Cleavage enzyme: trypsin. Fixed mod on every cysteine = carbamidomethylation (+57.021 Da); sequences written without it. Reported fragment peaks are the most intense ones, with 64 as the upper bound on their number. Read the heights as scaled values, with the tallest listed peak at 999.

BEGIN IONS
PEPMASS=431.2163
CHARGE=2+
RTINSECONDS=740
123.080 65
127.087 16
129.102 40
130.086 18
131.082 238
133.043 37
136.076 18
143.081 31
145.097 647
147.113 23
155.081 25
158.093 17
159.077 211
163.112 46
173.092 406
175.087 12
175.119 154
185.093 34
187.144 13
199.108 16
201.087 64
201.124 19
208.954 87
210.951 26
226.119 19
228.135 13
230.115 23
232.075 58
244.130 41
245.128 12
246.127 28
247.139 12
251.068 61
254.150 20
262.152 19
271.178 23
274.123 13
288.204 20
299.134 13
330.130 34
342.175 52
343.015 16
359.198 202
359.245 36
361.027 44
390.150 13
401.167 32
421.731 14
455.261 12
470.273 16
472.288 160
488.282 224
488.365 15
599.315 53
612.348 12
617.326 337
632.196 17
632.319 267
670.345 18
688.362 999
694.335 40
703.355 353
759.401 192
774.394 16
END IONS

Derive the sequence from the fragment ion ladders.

Precursor record: m/z 431.2163 | charge 2+ | neutral mass 860.418 Da.

y ladder, read from the C-terminal end, beginning with water plus a proton (19.018):
y1 175.119: +156.101 = R
y2 262.152: +87.033 = S
y4 472.288: +210.136 = perhaps L/I + P (order unknown)
y5 632.319: +160.031 = C(+57.02)
y6 703.355: +71.036 = A
y7 774.394: +71.039 = A
Last y -> MH+ (whole peptide): 87.03 = S

We read the b series from the N-terminus, starting from a proton (1.007):
b2 159.077: +158.070 = perhaps A + S, or G + T (order unknown)
b3 230.115: +71.038 = A

From these steps alone: SAAC[210.136 Da]SR.

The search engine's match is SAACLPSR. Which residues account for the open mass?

The gap of 210.136 is LP, calculated 210.137.
The peptide's calculated mass is 860.417 Da.

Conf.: near certain
Fragment ions: 131.08 [a2] | 133.04 [C(cam) immonium] | 158.09 [y1-NH3] | 159.08 [b2] | 175.12 [y1] | 228.14 [y4-NH3++] | 230.12 [b3] | 245.13 [y2-NH3] | 262.15 [y2] | 342.18 [y3-NH3] | 455.26 [y4-NH3] | 472.29 [y4] | 632.32 [y5] | 703.36 [y6] | 774.39 [y7]